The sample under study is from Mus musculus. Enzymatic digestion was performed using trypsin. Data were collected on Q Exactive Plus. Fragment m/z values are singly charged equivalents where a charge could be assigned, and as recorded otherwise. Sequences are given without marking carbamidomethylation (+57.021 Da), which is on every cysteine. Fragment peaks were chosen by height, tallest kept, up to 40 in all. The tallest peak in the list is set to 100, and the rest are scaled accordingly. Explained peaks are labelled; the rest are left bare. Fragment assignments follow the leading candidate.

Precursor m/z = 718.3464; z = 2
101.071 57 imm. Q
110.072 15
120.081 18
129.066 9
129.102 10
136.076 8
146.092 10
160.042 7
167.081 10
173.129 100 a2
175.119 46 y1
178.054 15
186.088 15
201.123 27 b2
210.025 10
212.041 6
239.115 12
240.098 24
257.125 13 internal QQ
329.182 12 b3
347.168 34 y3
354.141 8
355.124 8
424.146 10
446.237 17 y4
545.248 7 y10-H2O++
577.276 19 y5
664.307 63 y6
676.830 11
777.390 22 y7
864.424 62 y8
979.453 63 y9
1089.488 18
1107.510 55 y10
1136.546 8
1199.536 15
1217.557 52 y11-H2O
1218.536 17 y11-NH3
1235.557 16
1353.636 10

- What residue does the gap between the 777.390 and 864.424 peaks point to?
  The interval measures 87.034 and matches serine (S), residue mass 87.032.

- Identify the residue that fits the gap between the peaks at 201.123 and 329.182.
  Taking the difference yields 128.059, in agreement with glutamine (Q), residue mass 128.059.

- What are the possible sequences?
  SLQQDSLSMVGDR
Confidence in the match: 0.99

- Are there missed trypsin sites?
  None present.

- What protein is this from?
  Actin-like protein 9 (Actl9, Q8CG27), residues 31 to 43.

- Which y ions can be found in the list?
  y1, y3, y4, y5, y6, y7, y8, y9 and y10.